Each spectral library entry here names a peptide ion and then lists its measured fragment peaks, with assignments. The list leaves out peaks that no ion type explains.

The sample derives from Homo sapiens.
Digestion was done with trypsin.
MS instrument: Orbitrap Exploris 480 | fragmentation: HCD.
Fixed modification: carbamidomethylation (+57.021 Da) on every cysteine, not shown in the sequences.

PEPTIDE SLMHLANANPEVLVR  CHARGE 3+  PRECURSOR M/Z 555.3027
173.129 33 a2
175.120 24 y1
347.716 12 y6-H2O^2
356.720 36 y6^2
387.274 25 y3
469.225 18 b4
486.340 38 y4
582.315 18 b5
597.380 21 y5-H2O
615.386 35 y5
653.348 15 b6
712.439 100 y6
767.393 13 b7
838.431 23 b8
Match confidence: 99%

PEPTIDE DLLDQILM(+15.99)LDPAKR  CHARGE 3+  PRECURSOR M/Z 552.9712
175.120 13 y1
201.124 100 a2
229.120 28 b2
244.094 25 DQ internal
261.126 4 LM(+15.99) internal
357.178 22 LDQ internal
448.271 4 y8-CH4SO^2
471.306 53 y4
480.273 8 y8^2
536.818 4 y9^2
586.328 9 y5
591.836 5 y10-H2O^2
592.334 6 y10-NH3^2
626.358 6 y11-CH4SO^2
658.358 10 y11^2
682.905 4 y12-CH4SO^2
699.416 12 y6
714.896 8 y12^2
782.456 12 y7-CH4SO
846.453 14 y7
895.542 11 y8-CH4SO
959.537 14 y8
1072.628 7 y9
Match confidence: 99%

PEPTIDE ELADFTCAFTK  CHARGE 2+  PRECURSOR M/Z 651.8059
120.081 31 Imm-F
129.103 19 y1-H2O
130.087 7 y1-NH3
147.114 11 y1
187.072 12 AD internal
215.140 100 a2
225.126 10 b2-H2O
243.135 19 b2
248.163 11 y2
296.161 11 b3-H2O
379.143 7 CAF internal
395.234 14 y3
466.268 15 y4
480.195 8 FTCA internal
626.298 30 y5
727.345 38 y6
874.418 25 y7
989.430 29 y8
1060.477 40 y9
Match confidence: 99%

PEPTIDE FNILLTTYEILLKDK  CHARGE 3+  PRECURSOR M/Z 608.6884
120.081 100 Imm-F
136.076 22 Imm-Y
199.181 31 IL-CO internal
227.176 19 IL internal
234.124 13 a2
245.094 31 b2-NH3
262.119 45 b2
390.233 16 y3
394.159 14 TYE internal
616.397 21 y5
668.884 13 y11^2
729.481 28 y6
858.533 18 y7
1223.688 37 y10
Match confidence: 99%

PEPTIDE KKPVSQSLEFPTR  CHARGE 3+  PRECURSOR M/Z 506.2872
120.081 20 Imm-F
129.103 36 b2^2
175.119 29 y1
356.196 26 y3-NH3
373.223 58 y3
520.290 100 y4
649.332 100 y5
762.422 23 y6
849.458 31 y7
Match confidence: 99%